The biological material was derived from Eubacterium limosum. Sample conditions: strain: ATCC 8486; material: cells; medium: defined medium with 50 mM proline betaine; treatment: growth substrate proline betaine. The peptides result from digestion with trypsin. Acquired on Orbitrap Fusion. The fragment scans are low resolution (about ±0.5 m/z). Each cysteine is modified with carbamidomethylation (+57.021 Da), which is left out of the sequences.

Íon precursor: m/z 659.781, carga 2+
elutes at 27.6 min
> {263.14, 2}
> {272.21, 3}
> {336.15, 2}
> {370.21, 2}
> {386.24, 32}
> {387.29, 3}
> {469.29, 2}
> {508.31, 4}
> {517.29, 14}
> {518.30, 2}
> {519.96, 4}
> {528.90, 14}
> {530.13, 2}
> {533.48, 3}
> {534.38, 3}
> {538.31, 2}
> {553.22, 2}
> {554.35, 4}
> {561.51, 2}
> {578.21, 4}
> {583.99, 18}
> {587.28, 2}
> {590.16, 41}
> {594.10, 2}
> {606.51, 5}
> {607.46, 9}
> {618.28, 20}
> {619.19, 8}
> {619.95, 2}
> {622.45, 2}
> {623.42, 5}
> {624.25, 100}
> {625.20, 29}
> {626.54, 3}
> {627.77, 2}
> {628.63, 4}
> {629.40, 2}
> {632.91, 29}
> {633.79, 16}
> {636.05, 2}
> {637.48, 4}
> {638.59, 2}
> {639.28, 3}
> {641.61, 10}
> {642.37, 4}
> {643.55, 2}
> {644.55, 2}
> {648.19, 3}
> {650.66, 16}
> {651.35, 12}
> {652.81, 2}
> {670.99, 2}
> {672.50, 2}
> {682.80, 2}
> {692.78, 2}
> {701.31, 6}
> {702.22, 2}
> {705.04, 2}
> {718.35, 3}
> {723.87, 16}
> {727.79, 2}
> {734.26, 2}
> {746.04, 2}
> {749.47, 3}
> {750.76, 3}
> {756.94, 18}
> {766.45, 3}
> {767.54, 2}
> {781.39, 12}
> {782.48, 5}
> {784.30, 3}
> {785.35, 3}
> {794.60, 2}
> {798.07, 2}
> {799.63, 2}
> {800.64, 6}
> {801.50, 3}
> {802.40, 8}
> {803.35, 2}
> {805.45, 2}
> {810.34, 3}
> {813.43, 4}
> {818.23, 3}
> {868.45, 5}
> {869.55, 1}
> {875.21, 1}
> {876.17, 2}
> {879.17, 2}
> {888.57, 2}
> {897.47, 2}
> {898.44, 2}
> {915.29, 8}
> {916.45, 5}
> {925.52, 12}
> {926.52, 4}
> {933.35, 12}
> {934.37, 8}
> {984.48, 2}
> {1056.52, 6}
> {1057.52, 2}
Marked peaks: 386.24 [y3]; 517.29 [y4]; 618.28 [y5]; 781.39 [y6]; 868.45 [y7]; 925.52 [y8]; 1056.52 [y9]; 528.90 [y9^2]; 263.14 [b2]; 538.31 [b5]; 701.31 [b6]; 802.40 [b7]; 933.35 [b8]; 272.21 [y2-NH3]; 784.30 [b7-H2O]; 915.29 [b8-H2O]; 650.66 [precursor-H2O^2]; 387.29 [y3+i]; 518.30 [y4+i]; 619.19 [y5+i]; 702.22 [b6+i]; 782.48 [y6+i]; 803.35 [b7+i]; 869.55 [y7+i]; 916.45 [b8-H2O+i]; 926.52 [y8+i]; 934.37 [b8+i]; 1057.52 [y9+i]
Assignment: FDMGSYTMPNR
Match probability: 99%
Elemental formula: C56H83N15O18S2 | Theoretical neutral mass: 1317.5482 Da | Share of listed intensity explained: 32% | Cleavages seen: 7 of 10 | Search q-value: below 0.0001 | Observed mass: 1317.547 Da